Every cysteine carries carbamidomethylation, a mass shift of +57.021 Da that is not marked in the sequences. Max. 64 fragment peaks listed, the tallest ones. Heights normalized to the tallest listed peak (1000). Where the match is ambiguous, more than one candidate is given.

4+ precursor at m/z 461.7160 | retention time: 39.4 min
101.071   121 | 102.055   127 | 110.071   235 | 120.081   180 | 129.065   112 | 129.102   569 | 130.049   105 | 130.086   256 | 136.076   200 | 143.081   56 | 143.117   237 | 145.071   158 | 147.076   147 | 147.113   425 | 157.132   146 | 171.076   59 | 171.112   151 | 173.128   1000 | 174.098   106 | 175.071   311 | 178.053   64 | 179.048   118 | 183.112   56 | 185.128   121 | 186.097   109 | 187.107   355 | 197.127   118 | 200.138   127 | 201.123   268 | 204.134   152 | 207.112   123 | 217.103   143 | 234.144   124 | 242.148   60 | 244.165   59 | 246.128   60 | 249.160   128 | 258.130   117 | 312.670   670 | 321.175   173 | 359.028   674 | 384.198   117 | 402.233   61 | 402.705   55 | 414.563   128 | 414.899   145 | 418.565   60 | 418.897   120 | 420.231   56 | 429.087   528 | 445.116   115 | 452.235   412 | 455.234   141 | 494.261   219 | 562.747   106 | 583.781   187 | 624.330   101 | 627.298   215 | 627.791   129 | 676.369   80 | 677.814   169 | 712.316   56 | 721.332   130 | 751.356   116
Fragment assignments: y1 +K = 147.113 | y2 +S = 234.144 | y3 +S = 321.175 | y10²⁺ = 583.781 | y11²⁺ +S = 627.298 | y12²⁺ +T = 677.814 | y13²⁺ +S = 721.332 | b2 +SL = 201.123 | y1-H2O = 129.102 | y1-NH3 = 130.086 | y7-H2O²⁺ = 402.705 | b2-H2O = 183.112 | b12-H2O²⁺ = 627.791 | a2 = 173.128 | Q immonium = 101.071 | E immonium = 102.055 | H immonium = 110.071
Top candidate: SLDSSTSSQEHLNHSSK - very high
Modifications: none; Monoisotopic mass: 1842.8344 Da; Precursor mass error: +0.3 ppm; Cleavages seen: 8 of 16; From protein: Afadin (AFDN, P55196); Protein positions: 1311-1327; Species: Homo sapiens; Residues whose order the peaks leave open: S1-L2, D3-S4, S8-H14

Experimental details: Biological source: Homo sapiens. The sample: material: colorectal tissue, microdissected cells (FFPE); clinical group: normal mucosa. Fragmentation used: HCD.